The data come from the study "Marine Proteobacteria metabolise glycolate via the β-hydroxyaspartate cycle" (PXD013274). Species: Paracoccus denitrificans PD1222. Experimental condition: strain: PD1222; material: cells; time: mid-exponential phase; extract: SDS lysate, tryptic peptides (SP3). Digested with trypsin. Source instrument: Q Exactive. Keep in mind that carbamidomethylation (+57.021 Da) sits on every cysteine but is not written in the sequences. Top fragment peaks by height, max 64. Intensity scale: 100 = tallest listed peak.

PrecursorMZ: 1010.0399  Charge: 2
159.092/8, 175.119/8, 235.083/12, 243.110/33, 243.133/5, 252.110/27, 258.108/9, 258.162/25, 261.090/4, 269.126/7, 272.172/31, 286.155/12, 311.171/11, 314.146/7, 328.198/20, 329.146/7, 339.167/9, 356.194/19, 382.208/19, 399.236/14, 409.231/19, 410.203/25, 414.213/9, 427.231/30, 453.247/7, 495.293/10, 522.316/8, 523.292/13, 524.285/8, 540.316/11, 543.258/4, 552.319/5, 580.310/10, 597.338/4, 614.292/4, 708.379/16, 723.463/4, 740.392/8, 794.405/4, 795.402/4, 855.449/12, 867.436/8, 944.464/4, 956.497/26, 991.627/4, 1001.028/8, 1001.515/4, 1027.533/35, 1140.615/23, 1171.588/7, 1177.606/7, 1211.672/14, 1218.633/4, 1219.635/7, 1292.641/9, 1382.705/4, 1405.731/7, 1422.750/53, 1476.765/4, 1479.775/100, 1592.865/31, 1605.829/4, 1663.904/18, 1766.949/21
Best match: AGNIALGPNALATFGEIHPR
Match confidence: 99%
PTMs: none
Calculated mass: 2018.0698 Da
Intensity explained: 68%
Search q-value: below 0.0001
Protein match: Phenylalanine--tRNA ligase beta subunit (pheT, A1B4B0)
Position in protein: 647-666
Residues whose order the peaks leave open: A1-N3, P8-A10, G15-E16
Labelled peaks:
159.092/8 = n/a, 175.119/8 = y1, 235.083/12 = n/a, 243.110/33 = b3, 243.133/5 = int. EI, 252.110/27 = n/a, 258.108/9 = n/a, 258.162/25 = n/a, 261.090/4 = n/a, 269.126/7 = int. GPN, 272.172/31 = y2, 286.155/12 = n/a, 311.171/11 = n/a, 314.146/7 = n/a, 328.198/20 = a4, 329.146/7 = n/a, 339.167/9 = b4-NH3, 356.194/19 = b4, 382.208/19 = int. LGPN, 399.236/14 = a5, 409.231/19 = y3, 410.203/25 = b5-NH3, 414.213/9 = n/a, 427.231/30 = b5, 453.247/7 = n/a, 495.293/10 = n/a, 522.316/8 = y4, 523.292/13 = b6-NH3, 524.285/8 = n/a, 540.316/11 = b6, 543.258/4 = n/a, 552.319/5 = n/a, 580.310/10 = b7-NH3, 597.338/4 = b7, 614.292/4 = n/a, 708.379/16 = y6, 723.463/4 = n/a, 740.392/8 = y14++, 794.405/4 = n/a, 795.402/4 = n/a, 855.449/12 = y7, 867.436/8 = n/a, 944.464/4 = n/a, 956.497/26 = y8, 991.627/4 = n/a, 1001.028/8 = n/a, 1001.515/4 = n/a, 1027.533/35 = y9, 1140.615/23 = y10, 1171.588/7 = n/a, 1177.606/7 = n/a, 1211.672/14 = n/a, 1218.633/4 = n/a, 1219.635/7 = n/a, 1292.641/9 = n/a, 1382.705/4 = n/a, 1405.731/7 = y13-NH3, 1422.750/53 = y13, 1476.765/4 = n/a, 1479.775/100 = y14, 1592.865/31 = y15, 1605.829/4 = n/a, 1663.904/18 = y16, 1766.949/21 = n/a
Probably co-isolated: WVQEALDTGKKLEEMEI, charge 2, m/z 1010.00; its peaks: b2 at 286.155, b3 at 414.213, b4 at 543.258, b5 at 614.292, y11 at 1292.641, y13 at 1476.765